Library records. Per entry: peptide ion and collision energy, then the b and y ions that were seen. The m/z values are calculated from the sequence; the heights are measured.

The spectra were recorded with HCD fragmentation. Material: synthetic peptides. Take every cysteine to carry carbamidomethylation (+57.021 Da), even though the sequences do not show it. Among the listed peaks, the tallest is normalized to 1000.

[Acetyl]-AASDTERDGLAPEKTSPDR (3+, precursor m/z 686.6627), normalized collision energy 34
175.1190, 1000 [y1]
185.0921, 330 [b2]
272.1241, 50 [b3]
290.1459, 40 [y2]
352.1903, 150 [y6 2+]
387.1987, 200 [y3]
465.2380, 940 [y8 2+]
473.1991, 60 [b9 2+]
474.2307, 320 [y4]
500.7565, 160 [y9 2+]
575.2784, 910 [y5]
585.8093, 50 [y11 2+]
643.3228, 40 [y12 2+]
703.3734, 610 [y6]
721.3734, 40 [y13 2+]
773.3424, 60 [b7]
832.4159, 350 [y7]
836.4185, 140 [y15 2+]
888.3694, 140 [b8]
893.9319, 210 [y16 2+]
929.4687, 870 [y8]
937.4479, 380 [y17 2+]
942.4345, 110 [b18 2+]
945.3908, 560 [b9]
972.9665, 230 [y18 2+]
1000.5058, 80 [y9]
1058.4749, 430 [b10]
1129.5120, 680 [b11]
1355.6074, 80 [b13]

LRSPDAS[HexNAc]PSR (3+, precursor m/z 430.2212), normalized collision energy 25
175.1190, 190 [y1]
180.1055, 50 [y3 2+]
270.1924, 160 [b2]
320.6743, 30 [b6 2+]
357.2245, 100 [b3]
359.2037, 440 [y3]
569.3042, 1000 [b5]
640.3413, 160 [b6]

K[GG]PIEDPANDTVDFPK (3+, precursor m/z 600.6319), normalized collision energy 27
147.1128, 80 [y1]
244.1656, 250 [y2]
349.1794, 100 [b5 2+]
391.2340, 170 [y3]
397.7058, 370 [b6 2+]
433.2243, 270 [b7 2+]
453.2820, 80 [b3]
468.2271, 60 [y8 2+]
490.2458, 160 [b8 2+]
506.2609, 250 [y4]
547.7593, 140 [b9 2+]
552.2720, 80 [y10 2+]
582.3246, 90 [b4]
598.2831, 90 [b10 2+]
605.3293, 310 [y5]
697.3515, 1000 [b5]
706.3770, 440 [y6]
794.4043, 170 [b6]
821.4039, 410 [y7]
865.4414, 380 [b7]
935.4469, 770 [y8]
979.4843, 60 [b8]
1006.4840, 120 [y9]

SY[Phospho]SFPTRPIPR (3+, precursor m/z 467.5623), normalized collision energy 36
175.1190, 120 [y1]
272.1717, 110 [y2]
319.7085, 40 [y5 2+]
331.0690, 270 [b2]
370.2323, 30 [y6 2+]
418.1010, 100 [b3]
418.7587, 600 [y7 2+]
482.3085, 310 [y4]
492.2929, 230 [y8 2+]
535.8089, 1000 [y9 2+]
657.3237, 150 [y10 2+]
836.5101, 30 [y7]

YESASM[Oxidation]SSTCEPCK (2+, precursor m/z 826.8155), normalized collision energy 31
147.1128, 60 [y1]
293.1132, 630 [b2]
307.1435, 100 [y2]
380.1452, 300 [b3]
404.1962, 1000 [y3]
451.1823, 50 [b4]
533.2388, 120 [y4]
538.2144, 40 [b5]
558.2119, 60 [y9 2+]
601.7280, 130 [y10 2+]
637.2465, 30 [y11 2+]
680.7625, 130 [y12 2+]
685.2498, 30 [b6]
693.2695, 160 [y5]
745.2838, 20 [y13 2+]
772.2818, 20 [b7]
794.3171, 250 [y6]
881.3492, 330 [y7]
968.3812, 670 [y8]
1115.4166, 250 [y9]
1202.4486, 470 [y10]
1249.4347, 40 [b11]
1273.4857, 180 [y11]
1360.5178, 330 [y12]
1489.5603, 20 [y13]

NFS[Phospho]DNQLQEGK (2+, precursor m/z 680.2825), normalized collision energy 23
147.1128, 50 [y1]
204.1343, 440 [y2]
262.1186, 580 [b2]
333.1768, 560 [y3]
429.1170, 90 [b3]
461.2354, 520 [y4]
544.1439, 70 [b4]
658.1868, 50 [b5]
702.3781, 150 [y6]
786.2454, 120 [b6]
816.4210, 240 [y7]
899.3295, 130 [b7]
931.4479, 320 [y8]
1027.3881, 110 [b8]
1098.4463, 1000 [y9]
1156.4307, 90 [b9]
1213.4521, 50 [b10]

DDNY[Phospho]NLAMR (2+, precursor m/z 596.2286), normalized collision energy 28
175.1190, 760 [y1]
231.0612, 80 [b2]
306.1594, 520 [y2]
345.1041, 80 [b3]
377.1966, 1000 [y3]
481.2017, 220 [y7 2+]
490.2806, 380 [y4]
588.1337, 220 [b4]
604.3235, 790 [y5]
815.2607, 70 [b6]
847.3532, 570 [y6]
961.3961, 320 [y7]